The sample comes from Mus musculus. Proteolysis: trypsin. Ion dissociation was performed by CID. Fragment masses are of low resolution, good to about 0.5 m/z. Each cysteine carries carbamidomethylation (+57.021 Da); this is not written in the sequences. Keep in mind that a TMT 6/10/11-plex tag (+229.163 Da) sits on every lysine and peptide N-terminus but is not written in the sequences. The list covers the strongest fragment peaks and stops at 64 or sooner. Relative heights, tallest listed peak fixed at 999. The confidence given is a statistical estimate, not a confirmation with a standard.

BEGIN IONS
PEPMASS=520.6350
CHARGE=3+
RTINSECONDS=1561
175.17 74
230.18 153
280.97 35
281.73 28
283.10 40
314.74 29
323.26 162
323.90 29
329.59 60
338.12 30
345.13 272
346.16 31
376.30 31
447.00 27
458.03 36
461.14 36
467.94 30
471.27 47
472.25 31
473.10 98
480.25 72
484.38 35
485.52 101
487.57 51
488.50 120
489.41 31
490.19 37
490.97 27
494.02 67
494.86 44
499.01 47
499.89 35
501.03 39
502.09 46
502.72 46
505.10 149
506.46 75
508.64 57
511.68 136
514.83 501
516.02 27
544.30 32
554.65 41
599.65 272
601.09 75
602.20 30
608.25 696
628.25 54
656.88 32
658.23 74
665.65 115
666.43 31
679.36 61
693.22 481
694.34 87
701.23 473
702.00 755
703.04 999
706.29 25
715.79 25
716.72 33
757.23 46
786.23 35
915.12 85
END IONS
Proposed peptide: DQQGQELKR
Reliability: firm
Molecular formula: C60[13C]8H116N18[15N]2O21 | Precursor mass error: -0.1 ppm | Protein: Oxidation resistance protein 1 (Oxr1, Q4KMM3) | Protein's organism: Mus musculus | Precursor neutral mass: 1558.883 Da | Order not fixed by the main ion series: L7-K8
What each peak is:
mz,ion
608.25,y8^2
693.22,b8^2
345.13,b1
599.65,y8-H2O^2 or y8-NH3^2
323.26,y3^2
473.10,b2
915.12,b6
601.09,b3
658.23,b4
480.25,y6^2
786.23,b5
544.30,y7^2
602.20,b3 iso1